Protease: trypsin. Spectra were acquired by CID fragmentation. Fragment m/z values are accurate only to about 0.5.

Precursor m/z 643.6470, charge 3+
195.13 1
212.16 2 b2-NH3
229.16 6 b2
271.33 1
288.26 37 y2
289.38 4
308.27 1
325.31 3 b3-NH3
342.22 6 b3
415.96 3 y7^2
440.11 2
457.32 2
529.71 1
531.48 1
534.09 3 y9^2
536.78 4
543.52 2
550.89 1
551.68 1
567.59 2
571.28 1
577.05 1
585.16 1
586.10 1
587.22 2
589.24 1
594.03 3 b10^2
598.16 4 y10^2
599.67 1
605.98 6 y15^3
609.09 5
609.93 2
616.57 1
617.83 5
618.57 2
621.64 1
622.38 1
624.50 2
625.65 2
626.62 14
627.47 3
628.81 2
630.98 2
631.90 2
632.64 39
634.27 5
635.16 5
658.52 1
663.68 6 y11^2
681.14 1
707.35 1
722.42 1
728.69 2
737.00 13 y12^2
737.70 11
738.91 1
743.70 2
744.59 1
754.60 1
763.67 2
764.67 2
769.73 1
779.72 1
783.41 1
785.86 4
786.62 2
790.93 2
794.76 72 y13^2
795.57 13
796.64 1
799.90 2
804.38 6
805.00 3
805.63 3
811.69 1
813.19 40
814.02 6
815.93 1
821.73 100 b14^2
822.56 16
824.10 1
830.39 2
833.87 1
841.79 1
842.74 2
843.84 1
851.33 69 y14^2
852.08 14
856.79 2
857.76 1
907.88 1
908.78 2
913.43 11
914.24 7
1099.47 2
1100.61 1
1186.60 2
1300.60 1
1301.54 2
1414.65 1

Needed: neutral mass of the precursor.
M = (m/z − 1.00728) × 3 = 1927.919 Da.

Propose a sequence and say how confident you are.
1. NNLDFMQHVSPDKDLR, 99%